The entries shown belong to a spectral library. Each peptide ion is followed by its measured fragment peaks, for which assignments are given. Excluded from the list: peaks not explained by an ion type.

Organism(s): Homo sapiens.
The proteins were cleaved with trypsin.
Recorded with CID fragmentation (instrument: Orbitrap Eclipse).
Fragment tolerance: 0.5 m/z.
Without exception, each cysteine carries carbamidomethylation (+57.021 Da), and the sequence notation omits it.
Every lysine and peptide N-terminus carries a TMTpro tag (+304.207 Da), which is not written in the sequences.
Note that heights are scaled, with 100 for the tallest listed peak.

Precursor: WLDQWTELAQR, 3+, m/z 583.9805
303.17 : 23% (y2)
374.21 : 60% (y3)
452.44 : 47% (y7++)
487.33 : 41% (y4)
507.38 : 23% (y8-H2O++)
516.46 : 27% (y8++)
517.38 : 77% (b5++)
616.37 : 65% (y5)
623.41 : 100% (b7-H2O++)
632.35 : 35% (b7++)
680.09 : 21% (b8-H2O++)
689.00 : 96% (b8++)
717.43 : 86% (y6)
718.47 : 33% (y6 isotope)
724.50 : 99% (b9++)
847.46 : 58% (b4)
903.50 : 24% (y7)
Match confidence: near certain